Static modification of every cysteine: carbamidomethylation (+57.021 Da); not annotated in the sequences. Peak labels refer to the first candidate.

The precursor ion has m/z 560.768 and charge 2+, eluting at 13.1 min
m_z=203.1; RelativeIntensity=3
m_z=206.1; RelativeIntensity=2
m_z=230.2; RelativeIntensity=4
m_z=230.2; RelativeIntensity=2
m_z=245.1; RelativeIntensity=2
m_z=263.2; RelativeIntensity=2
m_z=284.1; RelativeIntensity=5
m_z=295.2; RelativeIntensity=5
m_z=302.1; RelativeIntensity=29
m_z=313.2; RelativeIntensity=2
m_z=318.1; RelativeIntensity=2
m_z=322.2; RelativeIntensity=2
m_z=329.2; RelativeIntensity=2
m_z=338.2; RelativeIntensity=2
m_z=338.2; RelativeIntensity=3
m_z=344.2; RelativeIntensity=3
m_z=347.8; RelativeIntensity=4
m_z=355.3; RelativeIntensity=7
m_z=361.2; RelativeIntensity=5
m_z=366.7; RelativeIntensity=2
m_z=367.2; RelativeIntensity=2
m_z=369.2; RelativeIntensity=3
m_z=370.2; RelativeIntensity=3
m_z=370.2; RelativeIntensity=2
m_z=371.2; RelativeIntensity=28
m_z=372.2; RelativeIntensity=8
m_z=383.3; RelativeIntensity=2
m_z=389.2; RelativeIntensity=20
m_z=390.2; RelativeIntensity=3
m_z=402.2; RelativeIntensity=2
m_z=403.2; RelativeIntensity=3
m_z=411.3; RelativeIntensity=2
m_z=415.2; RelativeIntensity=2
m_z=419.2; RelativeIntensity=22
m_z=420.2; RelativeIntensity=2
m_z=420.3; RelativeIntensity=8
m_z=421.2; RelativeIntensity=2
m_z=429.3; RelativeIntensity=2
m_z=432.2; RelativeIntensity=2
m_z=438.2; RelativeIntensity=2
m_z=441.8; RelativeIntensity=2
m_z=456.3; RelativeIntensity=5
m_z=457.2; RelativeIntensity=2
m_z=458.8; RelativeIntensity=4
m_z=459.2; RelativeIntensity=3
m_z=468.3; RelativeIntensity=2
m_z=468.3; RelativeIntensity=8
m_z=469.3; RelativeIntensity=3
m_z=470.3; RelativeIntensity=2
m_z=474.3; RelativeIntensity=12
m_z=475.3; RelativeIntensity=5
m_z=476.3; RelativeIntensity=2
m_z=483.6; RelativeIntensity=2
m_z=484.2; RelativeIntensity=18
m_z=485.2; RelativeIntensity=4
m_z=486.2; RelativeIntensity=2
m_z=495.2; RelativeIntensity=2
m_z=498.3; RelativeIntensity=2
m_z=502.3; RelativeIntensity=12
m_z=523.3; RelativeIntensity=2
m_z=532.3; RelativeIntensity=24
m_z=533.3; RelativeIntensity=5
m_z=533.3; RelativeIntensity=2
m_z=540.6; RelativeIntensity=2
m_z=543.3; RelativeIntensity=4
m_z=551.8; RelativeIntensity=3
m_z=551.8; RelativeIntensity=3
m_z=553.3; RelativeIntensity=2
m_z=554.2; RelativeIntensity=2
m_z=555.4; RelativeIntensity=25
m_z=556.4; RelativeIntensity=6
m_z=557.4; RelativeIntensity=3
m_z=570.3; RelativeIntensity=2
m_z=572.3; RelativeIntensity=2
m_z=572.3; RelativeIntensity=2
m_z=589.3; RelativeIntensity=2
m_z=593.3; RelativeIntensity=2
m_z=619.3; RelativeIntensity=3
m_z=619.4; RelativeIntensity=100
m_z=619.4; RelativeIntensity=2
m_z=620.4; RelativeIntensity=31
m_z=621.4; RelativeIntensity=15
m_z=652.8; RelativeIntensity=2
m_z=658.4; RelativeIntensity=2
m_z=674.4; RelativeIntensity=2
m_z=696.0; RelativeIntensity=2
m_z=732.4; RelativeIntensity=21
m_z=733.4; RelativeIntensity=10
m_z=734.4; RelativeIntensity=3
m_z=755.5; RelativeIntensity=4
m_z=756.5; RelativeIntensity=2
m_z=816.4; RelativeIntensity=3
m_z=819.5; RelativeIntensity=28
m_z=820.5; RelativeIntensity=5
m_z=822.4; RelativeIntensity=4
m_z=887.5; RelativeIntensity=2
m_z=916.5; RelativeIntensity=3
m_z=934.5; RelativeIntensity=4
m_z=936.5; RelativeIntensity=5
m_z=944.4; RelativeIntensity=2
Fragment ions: 284.1 (b3-H2O) | 302.1 (b3) | 322.2 (y2) | 361.2 (a4) | 371.2 (b4-H2O) | 372.2 (b4-H2O M+1) | 389.2 (b4) | 390.2 (b4 M+1) | 419.2 (y3) | 420.2 (y3 M+1) | 474.3 (a5) | 484.2 (b5-H2O) | 485.2 (b5-H2O M+1) | 502.3 (b5) | 532.3 (y4) | 533.3 (y4 M+1) | 589.3 (b6) | 619.4 (y5) | 732.4 (y6) | 733.4 (y6 M+1) | 819.5 (y7) | 820.5 (y7 M+1) | 916.5 (y8-H2O) | 934.5 (y8)
Possible sequences:
1) DADSISLPM(ox)R, firm, 99%
Modifications: oxidation on M9; Chemical formula: C45H77N13O18S; Matched intensity: 58%; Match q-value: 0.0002; Neutral mass: 1119.521 Da

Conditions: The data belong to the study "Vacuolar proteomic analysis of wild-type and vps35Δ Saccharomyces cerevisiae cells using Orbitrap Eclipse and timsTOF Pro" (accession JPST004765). The sample analysed here came from Saccharomyces cerevisiae. Recorded for this sample: strain: BY4741; material: isolated vacuoles; genotype: wild type; time: stationary phase. The proteins had been digested by trypsin. Fragment masses are of low resolution, good to about 0.5 m/z.